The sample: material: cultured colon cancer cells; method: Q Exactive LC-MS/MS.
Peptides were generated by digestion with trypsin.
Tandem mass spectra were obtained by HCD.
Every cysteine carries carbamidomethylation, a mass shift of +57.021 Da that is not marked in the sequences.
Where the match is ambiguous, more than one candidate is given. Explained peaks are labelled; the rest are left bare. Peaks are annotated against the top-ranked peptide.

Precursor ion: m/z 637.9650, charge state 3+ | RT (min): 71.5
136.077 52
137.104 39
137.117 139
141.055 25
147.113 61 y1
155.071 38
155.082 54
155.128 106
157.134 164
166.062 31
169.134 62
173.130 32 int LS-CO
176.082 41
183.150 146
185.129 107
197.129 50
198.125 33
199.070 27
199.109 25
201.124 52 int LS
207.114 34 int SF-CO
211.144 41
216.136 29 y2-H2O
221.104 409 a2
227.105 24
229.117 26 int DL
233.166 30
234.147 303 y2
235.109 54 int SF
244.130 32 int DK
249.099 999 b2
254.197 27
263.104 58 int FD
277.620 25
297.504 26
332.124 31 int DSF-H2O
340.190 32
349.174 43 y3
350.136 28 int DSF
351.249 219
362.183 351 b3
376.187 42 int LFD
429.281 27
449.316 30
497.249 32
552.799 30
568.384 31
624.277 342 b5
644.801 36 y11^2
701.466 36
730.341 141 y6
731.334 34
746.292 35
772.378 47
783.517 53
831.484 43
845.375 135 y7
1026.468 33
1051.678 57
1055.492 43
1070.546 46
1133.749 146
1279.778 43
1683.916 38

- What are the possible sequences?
  [-17.0265]-QHLFDLSDKDSFFDSK - 0.99

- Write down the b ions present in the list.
  b2, b3 and b5.